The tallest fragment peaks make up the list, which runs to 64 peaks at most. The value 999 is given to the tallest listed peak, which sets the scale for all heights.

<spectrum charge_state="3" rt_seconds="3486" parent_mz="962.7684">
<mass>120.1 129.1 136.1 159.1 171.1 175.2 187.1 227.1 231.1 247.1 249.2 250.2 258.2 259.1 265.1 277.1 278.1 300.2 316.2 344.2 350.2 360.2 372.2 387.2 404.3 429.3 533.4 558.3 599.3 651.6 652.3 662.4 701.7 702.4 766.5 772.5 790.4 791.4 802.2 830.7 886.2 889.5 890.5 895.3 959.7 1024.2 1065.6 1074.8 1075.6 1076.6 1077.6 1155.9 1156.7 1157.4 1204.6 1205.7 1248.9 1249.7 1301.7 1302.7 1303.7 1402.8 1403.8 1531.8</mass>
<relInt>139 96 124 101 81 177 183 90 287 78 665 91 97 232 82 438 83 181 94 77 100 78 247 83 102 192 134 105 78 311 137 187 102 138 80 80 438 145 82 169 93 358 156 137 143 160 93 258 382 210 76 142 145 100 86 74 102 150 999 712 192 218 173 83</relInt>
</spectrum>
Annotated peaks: {"120.1": "imm. F", "136.1": "imm. Y", "159.1": "imm. W", "175.2": "y1", "249.2": "a2", "259.1": "b2-H2O", "277.1": "b2", "372.2": "b3-H2O", "387.2": "y3-NH3", "404.3": "y3", "429.3": "b4-H2O", "533.4": "y4", "558.3": "b5-H2O", "651.6": "y10++", "662.4": "y5", "766.5": "y12++", "772.5": "y6-H2O", "790.4": "y6", "791.4": "y6 isotope", "802.2": "y13++", "830.7": "y14++", "889.5": "y7", "890.5": "y7 isotope", "895.3": "y15++", "959.7": "y16++", "1024.2": "y17++", "1065.6": "y18-H2O++", "1074.8": "y18++", "1075.6": "y8", "1076.6": "y8 isotope", "1155.9": "y19++", "1204.6": "y9", "1205.7": "y9 isotope", "1248.9": "y21++", "1301.7": "y10", "1302.7": "y10 isotope", "1402.8": "y11", "1403.8": "y11 isotope", "1531.8": "y12"}
Sequence: EFLGEYTEEEGAETPEWVQEETKR
Estimated probability: 99%
Modifications: none; Molecular formula: C126H184N30O48; Calculated mass: 2885.2879 Da; Share of listed intensity explained: 75%; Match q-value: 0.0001; Organism: Exaiptasia diaphana; Neutral mass: 2885.283 Da

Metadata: The sample was sourced from Exaiptasia diaphana. Sample conditions: material: host tissue fraction (symbionts removed). Digestion enzyme: trypsin. Precursors were fragmented using HCD; instrument: Orbitrap Fusion Lumos. Fragment m/z values are accurate only to about 0.5.